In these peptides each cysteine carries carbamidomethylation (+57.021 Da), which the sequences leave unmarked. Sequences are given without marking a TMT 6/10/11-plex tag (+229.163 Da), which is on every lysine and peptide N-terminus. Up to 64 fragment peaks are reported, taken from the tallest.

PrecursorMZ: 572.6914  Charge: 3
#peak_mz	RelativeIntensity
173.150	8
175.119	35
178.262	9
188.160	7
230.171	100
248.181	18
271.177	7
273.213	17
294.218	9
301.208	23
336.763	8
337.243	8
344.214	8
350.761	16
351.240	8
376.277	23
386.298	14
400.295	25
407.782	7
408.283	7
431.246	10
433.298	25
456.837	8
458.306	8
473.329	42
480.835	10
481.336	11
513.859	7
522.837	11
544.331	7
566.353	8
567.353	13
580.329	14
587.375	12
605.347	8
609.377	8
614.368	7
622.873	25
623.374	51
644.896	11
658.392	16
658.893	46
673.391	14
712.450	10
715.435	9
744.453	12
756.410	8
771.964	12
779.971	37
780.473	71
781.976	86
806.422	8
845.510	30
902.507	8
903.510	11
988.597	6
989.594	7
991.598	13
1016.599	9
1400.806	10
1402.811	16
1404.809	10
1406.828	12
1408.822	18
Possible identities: {"NKITQSNAILR": 0.75, "NKLTQSNAILR": 0.15}
Interpreted peaks for the leading candidate: 175.119 = y1+, 230.171 = cleaved tag, 271.177 = y2-NH3+, 344.214 = b1+, 351.240 = b2++, 407.782 = b3++, 408.283 = b3++ isotope, 458.306 = b4++, 622.873 = b7++, 658.392 = b8++, 902.507 = y8+

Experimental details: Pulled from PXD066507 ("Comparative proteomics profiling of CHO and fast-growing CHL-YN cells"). Sample origin: Cricetulus griseus. Enzyme used for proteolysis: trypsin. Run on Orbitrap Fusion Lumos, fragmented with HCD.